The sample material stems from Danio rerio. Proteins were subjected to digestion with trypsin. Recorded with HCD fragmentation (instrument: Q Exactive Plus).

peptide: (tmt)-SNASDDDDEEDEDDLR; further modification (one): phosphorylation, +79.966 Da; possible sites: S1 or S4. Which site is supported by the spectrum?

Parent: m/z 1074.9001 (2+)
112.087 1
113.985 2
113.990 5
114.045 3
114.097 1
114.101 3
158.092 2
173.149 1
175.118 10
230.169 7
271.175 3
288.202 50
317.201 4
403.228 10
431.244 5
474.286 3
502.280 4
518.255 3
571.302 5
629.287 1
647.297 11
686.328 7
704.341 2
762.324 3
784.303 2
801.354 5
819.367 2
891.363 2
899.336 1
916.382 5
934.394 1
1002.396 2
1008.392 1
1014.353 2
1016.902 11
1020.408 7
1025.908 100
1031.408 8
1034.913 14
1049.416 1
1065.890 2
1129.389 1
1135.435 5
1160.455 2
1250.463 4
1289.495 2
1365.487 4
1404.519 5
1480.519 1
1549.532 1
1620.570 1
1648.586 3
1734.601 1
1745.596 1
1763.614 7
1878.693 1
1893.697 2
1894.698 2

The site of modification is S4; the peptide is (tmt)-SNAS(ph)DDDDEEDEDDLR. The ions b1 at 317.201, b2 at 431.244 and b3 at 502.280 fit S4 and not S1.

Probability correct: 99%
Marked peaks: precursor-H3PO4²⁺ at 1025.91; y2 at 288.20; y5 at 647.30; y3 at 403.23; y1 at 175.12; b8-H3PO4 at 1031.41; y8 at 1020.41; b5-H3PO4 at 686.33; whole tag at 230.17; b14-H3PO4 at 1763.61; b2 at 431.24; b7-H3PO4 at 916.38; b4-H3PO4 at 571.30; b11-H3PO4 at 1404.52; y9 at 1135.44; b6-H3PO4 at 801.35; y11 at 1365.49; y10 at 1250.46; b1 at 317.20; b3 at 502.28; b13-H3PO4 at 1648.59; y6 at 762.32; y2-NH3 at 271.18; a3 at 474.29; y4 at 518.26; precursor-H2O²⁺ at 1065.89; b10-H3PO4 at 1289.50; b9-H3PO4 at 1160.46; y8-H2O at 1002.40; y7 at 891.36; b7 at 1014.35; b5 at 784.30; y1-NH3 at 158.09; b8 at 1129.39; imm. R-NH3 at 112.09; y14-H3PO4 at 1620.57; y12 at 1480.52; b6 at 899.34; y15-H3PO4 at 1734.60; y13-H3PO4 at 1549.53; y5-H2O at 629.29